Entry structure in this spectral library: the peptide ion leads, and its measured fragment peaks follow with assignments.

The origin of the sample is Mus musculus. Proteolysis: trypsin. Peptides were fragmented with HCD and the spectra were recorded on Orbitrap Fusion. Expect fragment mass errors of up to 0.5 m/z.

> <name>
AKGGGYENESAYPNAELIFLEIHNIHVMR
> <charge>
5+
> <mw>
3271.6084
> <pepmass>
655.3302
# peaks
129.2 / 19 <b3(2+)>
136.1 / 51 <Y immonium>
159.1 / 9
200.2 / 9 <b2>
212.1 / 13
217.2 / 17
245.2 / 12
316.2 / 13
412.3 / 11
436.0 / 15
453.7 / 13 <b9(2+) or y7(2+)>
510.5 / 13 <y8(2+)>
525.2 / 10
556.6 / 11
575.1 / 15 <y9(2+)>
576.1 / 11
605.5 / 20
663.4 / 24 <b7>
683.0 / 100 <y17(3+)>
683.8 / 23
705.1 / 37 <y11(2+)>
706.0 / 13
734.4 / 20
735.4 / 15
737.2 / 31 <y18(3+)>
761.6 / 26 <y12(2+)>
818.1 / 20 <y13(2+)>
819.0 / 10
862.5 / 12
863.5 / 14
882.6 / 15 <y14(2+)>
906.5 / 16 <y7 or b9>
907.5 / 10
918.2 / 17 <y15(2+)>
919.2 / 11
974.8 / 15
975.6 / 20
1023.7 / 34 <y17(2+)>
1024.7 / 16
1064.4 / 13 <b11>
Estimated confidence: 0.99